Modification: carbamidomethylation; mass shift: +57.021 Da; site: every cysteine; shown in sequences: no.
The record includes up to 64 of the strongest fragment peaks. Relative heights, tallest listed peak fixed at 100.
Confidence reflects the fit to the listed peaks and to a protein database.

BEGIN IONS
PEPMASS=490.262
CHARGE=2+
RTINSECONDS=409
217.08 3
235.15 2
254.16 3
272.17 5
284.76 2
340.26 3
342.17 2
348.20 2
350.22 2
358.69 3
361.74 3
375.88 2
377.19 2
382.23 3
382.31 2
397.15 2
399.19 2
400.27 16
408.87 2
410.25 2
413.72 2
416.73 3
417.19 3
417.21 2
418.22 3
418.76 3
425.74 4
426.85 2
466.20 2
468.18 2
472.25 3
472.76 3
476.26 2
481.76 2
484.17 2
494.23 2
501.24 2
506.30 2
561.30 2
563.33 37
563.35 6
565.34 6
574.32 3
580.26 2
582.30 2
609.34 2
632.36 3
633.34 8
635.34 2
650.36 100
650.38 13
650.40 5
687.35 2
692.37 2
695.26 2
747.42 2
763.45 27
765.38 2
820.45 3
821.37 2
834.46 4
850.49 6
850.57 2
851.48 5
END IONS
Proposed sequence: ESLSYKPR
How sure: 99%
Formula: C43H70N12O14
Monoisotopic mass: 978.5134 Da
Explained intensity: 64%
Backbone bonds with an ion: 6 of 7
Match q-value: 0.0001
Order taken from the database: P7-R8
Fragment matches: 272.17 y2, 400.27 y3, 563.33 y4, 650.36 y5, 763.45 y6, 382.23 y6^2, 850.49 y7, 425.74 y7^2, 217.08 b2, 580.26 b5, 254.16 y2-H2O, 632.36 y5-H2O, 633.34 y5-NH3, 416.73 y7-H2O^2, 399.19 b4-H2O, 481.76 precursor-NH3^2

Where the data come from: The proteins had been digested by trypsin. Note that the instrument was timsTOF Pro.